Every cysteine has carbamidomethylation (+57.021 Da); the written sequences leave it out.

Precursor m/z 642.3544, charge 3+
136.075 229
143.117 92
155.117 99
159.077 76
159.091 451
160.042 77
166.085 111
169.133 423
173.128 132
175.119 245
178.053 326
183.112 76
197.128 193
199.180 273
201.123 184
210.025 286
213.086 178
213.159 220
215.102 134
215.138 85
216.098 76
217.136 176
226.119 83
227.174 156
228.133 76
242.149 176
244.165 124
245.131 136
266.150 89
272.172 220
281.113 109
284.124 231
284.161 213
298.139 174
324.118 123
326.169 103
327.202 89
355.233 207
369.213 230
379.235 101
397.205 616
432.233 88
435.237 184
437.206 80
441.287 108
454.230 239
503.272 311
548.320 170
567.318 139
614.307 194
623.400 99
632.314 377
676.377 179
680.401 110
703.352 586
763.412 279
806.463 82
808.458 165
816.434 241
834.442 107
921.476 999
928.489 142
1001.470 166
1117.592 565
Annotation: imm(Y) (136.075), y1 (175.119), a2 (199.180), b2 (227.174), y4-NH3²⁺ (266.150), y2 (272.172), internal-PVS (284.161), internal-PDL (326.169), b3 (355.233), y3 (435.237), internal-LQPD (454.230), y4 (548.320), b5 (567.318), y5 (676.377), b6 (680.401), y6 (763.412), b7 (808.458), y7-H2O (816.434), y7 (834.442), y8 (921.476), y10 (1117.592)
Interpretation: LLQPDLQPVSASQLYPR
Confidence: very strong
Molecular formula: C87H141N23O26
Explained intensity: 39%
Bond coverage: 13 of 16
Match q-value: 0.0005
From protein: Dynactin subunit 4 (Dctn4, Q8CBY8)
Residues: 256-272
Precursor neutral mass: 1924.041 Da

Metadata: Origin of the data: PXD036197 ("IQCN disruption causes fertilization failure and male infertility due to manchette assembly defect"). The sample was taken from Mus musculus. Recorded for this sample: strain: C57BL/6J; material: testis; time: 8 weeks of age; extract: calmodulin immunoprecipitation eluate. Enzymatic digestion was performed using trypsin. Recorded on Q Exactive HF. Processing: isotope clusters collapsed and converted to charge 1; other peaks left as measured.